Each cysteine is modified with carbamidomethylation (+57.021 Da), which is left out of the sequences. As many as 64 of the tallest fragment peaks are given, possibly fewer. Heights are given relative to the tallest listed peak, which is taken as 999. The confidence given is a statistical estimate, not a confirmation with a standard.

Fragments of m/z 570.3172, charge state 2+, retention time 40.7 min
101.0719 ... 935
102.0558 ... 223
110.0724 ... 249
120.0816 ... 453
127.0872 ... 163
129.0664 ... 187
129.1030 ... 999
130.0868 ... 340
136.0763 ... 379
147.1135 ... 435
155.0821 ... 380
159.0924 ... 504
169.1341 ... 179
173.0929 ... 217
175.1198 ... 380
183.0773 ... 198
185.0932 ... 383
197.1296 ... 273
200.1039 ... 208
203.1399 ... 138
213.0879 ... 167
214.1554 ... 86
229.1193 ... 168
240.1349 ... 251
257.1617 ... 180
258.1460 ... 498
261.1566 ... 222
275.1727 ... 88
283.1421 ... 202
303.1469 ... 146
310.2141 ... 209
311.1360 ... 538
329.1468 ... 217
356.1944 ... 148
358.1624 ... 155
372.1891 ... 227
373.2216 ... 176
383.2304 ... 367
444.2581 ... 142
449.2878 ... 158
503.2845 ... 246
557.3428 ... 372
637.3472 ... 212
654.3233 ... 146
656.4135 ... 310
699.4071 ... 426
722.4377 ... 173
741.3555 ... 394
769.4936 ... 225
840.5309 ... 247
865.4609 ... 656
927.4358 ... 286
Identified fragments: none made
Interpretation: unassigned

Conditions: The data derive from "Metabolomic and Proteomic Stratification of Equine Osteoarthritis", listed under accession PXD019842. The sample derives from Equus caballus. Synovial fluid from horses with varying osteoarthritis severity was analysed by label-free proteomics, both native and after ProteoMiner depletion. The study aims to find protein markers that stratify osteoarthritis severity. Sample details: material: synovial fluid; extract: ProteoMiner depleted. Enzyme used for proteolysis: trypsin. For these measurements the instrument was Q Exactive.